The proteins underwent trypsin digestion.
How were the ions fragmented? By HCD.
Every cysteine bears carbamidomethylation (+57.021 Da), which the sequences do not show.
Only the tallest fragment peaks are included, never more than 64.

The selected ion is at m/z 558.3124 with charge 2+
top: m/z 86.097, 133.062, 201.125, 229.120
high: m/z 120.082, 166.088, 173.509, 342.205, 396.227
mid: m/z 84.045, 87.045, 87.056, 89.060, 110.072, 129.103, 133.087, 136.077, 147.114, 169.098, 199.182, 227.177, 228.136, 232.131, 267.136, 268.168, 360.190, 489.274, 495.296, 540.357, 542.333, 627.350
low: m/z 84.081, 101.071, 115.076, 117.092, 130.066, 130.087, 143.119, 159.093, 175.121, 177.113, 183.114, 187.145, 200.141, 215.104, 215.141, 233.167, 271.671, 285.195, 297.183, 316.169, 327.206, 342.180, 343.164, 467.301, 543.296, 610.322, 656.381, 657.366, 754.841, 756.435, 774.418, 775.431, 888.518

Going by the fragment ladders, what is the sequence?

Precursor m/z 558.3124, charge 2+, neutral mass 1114.610 Da.

The y series goes from the C-terminus, and its starting value is water plus a proton (19.018):
y1 133.062: +114.044 = N
y2 232.131: +99.069 = V
y3 360.190: +128.059 = Q
y 627.350: +267.160 = a stretch of undetermined residues
y 774.418: +147.068 = F
The whole peptide (MH+) lies 341.20 above the last y ion, matching a stretch of undetermined residues

b series from the N-terminal end, starting value H+ (1.007):
b2 229.120: +228.113 = possibly D + L/I, or E + V, or M + P (order not shown)
b3 342.205: +113.085 = L/I
b4 489.274: +147.069 = F
b6 657.366: +168.092 = possibly A + P (order not shown)
b7 756.435: +99.069 = V
Going from the last b ion to the whole peptide (MH+ minus water): 341.17 = a stretch of undetermined residues

That gives <228.113>LF<168.092>VQVN; these steps do not settle the rest. Any L could be I.

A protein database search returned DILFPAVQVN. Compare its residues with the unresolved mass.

DI accounts for the 228.113 gap (calc. 228.111).
PA accounts for the 168.092 gap (calc. 168.090).
Total: 1114.602 Da calculated, 1114.610 Da from the precursor.

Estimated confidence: near certain, 99%
Identified fragments:
84.045 → imm. Q-NH3
86.097 → imm. L/I
87.056 → imm. N
101.071 → imm. Q
120.082 → imm. F
133.062 → y(1)
169.098 → internal PA
199.182 → internal IL-CO
200.141 → internal VQ-CO
201.125 → a(2)
215.104 → y(2)-NH3
227.177 → internal IL
228.136 → internal VQ
229.120 → b(2)
232.131 → y(2)
268.168 → internal PAV
316.169 → internal FPA
327.206 → internal VQV
342.180 → y(3)-H2O
342.205 → b(3)
343.164 → y(3)-NH3
360.190 → y(3)
396.227 → internal PAVQ
489.274 → b(4)
495.296 → internal PAVQV
610.322 → y(6)-NH3
627.350 → y(6)
657.366 → b(6)
756.435 → b(7)
774.418 → y(7)